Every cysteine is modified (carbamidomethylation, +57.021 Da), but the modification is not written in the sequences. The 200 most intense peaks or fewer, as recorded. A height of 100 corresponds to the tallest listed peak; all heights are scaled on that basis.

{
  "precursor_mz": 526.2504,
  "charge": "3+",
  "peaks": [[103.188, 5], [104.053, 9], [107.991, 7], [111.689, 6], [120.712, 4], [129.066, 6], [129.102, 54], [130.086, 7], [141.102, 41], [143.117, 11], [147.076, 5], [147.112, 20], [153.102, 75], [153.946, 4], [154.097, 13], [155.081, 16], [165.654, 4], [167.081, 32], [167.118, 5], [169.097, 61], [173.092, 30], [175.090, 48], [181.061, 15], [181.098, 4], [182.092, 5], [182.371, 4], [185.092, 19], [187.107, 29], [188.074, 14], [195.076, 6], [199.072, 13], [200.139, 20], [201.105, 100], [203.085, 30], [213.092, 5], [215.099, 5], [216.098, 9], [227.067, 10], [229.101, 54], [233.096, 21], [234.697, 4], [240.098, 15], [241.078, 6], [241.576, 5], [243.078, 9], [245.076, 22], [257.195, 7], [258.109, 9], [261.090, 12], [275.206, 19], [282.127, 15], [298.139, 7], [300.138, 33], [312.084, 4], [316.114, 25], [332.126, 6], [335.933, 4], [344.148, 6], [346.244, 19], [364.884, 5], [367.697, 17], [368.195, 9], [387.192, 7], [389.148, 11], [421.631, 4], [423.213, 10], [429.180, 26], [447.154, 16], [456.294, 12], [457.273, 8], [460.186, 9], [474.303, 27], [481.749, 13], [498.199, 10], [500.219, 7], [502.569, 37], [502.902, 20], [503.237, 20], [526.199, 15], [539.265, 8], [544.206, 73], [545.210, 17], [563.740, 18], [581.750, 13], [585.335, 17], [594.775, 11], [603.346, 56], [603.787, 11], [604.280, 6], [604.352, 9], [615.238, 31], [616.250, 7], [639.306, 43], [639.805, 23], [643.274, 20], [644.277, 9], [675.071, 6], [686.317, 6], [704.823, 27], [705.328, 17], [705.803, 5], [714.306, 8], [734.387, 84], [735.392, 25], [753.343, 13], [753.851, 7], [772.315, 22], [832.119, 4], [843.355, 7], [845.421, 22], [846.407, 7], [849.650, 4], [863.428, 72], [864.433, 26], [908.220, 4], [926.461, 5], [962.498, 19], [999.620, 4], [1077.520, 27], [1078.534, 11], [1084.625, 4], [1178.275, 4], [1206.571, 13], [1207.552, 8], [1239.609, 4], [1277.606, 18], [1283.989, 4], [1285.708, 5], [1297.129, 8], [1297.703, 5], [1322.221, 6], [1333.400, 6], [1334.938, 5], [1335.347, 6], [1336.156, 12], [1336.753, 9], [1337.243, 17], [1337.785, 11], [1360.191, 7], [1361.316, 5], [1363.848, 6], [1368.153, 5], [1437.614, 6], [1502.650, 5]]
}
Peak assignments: immonium M (104.053), y1-H2O (129.102), y1-NH3 (130.086), a2 (141.102), y1 (147.112), b2 (169.097), internal MA-CO (175.090), internal AK (200.139), internal PM-CO (201.105), internal MA (203.085), internal ED-H2O (227.067), internal PM (229.101), internal EM-CO (233.096), internal EQ-H2O (240.098), internal EM-H2O (243.078), internal ED (245.076), y2-H2O (257.195), internal EQ (258.109), internal EM (261.090), y2 (275.206), b3-H2O (282.127), b3 (300.138), internal AED (316.114), internal MAE (332.126), y3 (346.244), y6++ (367.697), y6++ M+1 (368.195), internal MEQ (389.148), y7-H2O++ (423.213), internal PMAE (429.180), internal MAED (447.154), y4-H2O (456.294), y4-NH3 (457.273), internal MEQA (460.186), y4 (474.303), y8++ (481.749), b5 (500.219), y13+++ (502.569), y13+++ M+1 (502.902), y13+++ M+2 (503.237), y9++ (539.265), internal PMAED (544.206), internal PMAED M+1 (545.210), y5-H2O (585.335), y10-H2O++ (594.775), y5 (603.346), y10++ (603.787), y5 M+1 (604.352), b6 (615.238), y11++ (639.306), y11++ M+1 (639.805), internal PMAEDV (643.274), internal PMAEDV M+1 (644.277), a7 (686.317), y12++ (704.823), y12++ M+1 (705.328), b7 (714.306), y6 (734.387), y6 M+1 (735.392), y13++ (753.343), y13++ M+1 (753.851), b8 (843.355), y7-H2O (845.421), y7-NH3 (846.407), y7 (863.428), y7 M+1 (864.433), y8 (962.498), y9 (1077.520), y10 (1206.571), y11 (1277.606)
Ranked matches:
1. APMAEDVEMEQAKK: 99%
Modifications: none | Mass error: +1.3 ppm | Intensity explained: 70% | Bonds covered: 13 of 13 | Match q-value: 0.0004 | Neutral mass: 1575.729 Da

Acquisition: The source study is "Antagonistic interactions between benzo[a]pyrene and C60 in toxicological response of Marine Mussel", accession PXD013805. The sample under study is from Mytilus galloprovincialis. Conditions of this sample: material: digestive gland. Proteins were subjected to digestion with trypsin. Which instrument? LTQ Orbitrap Velos.